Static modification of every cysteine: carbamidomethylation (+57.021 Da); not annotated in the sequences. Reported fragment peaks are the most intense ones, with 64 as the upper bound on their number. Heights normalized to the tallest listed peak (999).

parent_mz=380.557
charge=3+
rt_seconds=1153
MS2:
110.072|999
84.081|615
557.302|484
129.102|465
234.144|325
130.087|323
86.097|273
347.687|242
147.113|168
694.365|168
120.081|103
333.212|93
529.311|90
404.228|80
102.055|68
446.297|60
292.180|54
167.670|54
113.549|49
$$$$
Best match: RIASEHLVSK (secure)
Modified residues: none; Formula: C49H86N16O15; Theoretical neutral mass: 1138.6459 Da; Bonds covered: 5 of 9; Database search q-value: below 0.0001; Neutral mass: 1138.649 Da; Residues the ladder does not order: R1-E5
Marked peaks: Imm-H at 110.07 | Imm-K-NH3 at 84.08 | b5 at 557.30 | y1-H2O at 129.10 | y2 at 234.14 | y1-NH3 at 130.09 | Imm-L/I at 86.10 | b6^2 at 347.69 | y1 at 147.11 | b6 at 694.37 | y3 at 333.21 | a5 at 529.31 | b7^2 at 404.23 | Imm-E at 102.06 | y4 at 446.30 | y5^2 at 292.18

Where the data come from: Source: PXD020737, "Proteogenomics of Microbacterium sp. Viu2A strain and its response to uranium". Species sampled: Microbacterium sp. Experimental condition: strain: Viu2A. Digestion: trypsin. Instrument used: Q Exactive HF.